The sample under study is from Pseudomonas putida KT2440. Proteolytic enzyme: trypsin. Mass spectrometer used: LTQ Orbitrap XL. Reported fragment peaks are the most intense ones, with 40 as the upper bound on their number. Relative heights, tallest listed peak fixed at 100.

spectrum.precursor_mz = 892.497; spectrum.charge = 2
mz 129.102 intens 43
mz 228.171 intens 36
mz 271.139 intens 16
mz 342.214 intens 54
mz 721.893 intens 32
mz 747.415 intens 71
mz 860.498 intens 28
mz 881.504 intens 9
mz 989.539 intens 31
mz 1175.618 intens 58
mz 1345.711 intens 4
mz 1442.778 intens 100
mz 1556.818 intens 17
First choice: VKNPGLWELPFGVTAR
How sure: 90%
Modified residues: none
Formula: C84H130N22O21
Calculated mass: 1782.9781 Da
Explained intensity: 86%
Bonds covered: 7 of 15
Protein's organism: Pseudomonas putida
Neutral mass: 1782.979 Da
Order not fixed by the main ion series: V1-K2, G5-L6, P10-R16
Identified fragments:
  228.171 b2
  342.214 b3
  721.893 y13^2
  747.415 y7
  860.498 y8
  989.539 y9
  1175.618 y10
  1345.711 y12
  1442.778 y13
  1556.818 y14